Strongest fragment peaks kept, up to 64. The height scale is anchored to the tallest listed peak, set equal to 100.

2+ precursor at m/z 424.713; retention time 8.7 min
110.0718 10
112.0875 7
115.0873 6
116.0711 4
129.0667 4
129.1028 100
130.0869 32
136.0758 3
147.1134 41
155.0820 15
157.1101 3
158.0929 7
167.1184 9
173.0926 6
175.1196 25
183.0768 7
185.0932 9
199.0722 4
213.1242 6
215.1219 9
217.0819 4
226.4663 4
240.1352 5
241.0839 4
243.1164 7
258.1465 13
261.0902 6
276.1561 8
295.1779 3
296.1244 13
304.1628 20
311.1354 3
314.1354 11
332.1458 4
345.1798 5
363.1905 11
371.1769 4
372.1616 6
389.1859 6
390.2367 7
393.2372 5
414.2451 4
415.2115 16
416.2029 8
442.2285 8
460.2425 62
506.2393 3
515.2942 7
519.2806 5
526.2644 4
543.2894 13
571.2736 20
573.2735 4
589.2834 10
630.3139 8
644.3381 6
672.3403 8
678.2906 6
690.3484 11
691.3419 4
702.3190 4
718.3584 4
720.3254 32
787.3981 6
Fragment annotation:
y(1): 147.1134
y(2): 276.1561
y(4): 460.2425
y(6): 720.3254
b(2): 258.1465
b(3): 389.1859
b(5): 573.2735
b(6): 702.3190
y(1)-H2O: 129.1028
y(1)-NH3: 130.0869
y(4)-H2O: 442.2285
b(2)-H2O: 240.1352
b(3)-H2O: 371.1769
b(3)-NH3: 372.1616
parent-NH3++: 416.2029
internal SPE-H2O: 296.1244
internal SPE: 314.1354
Best hit: KEMSPEK
Match probability: 50%
Lower-ranked matches: KEMPSEK, probability 45%
These differ by one swap of neighbours.
Measured neutral mass: 847.411 Da

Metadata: Proteins were digested with trypsin. Fragmentation was done with HCD.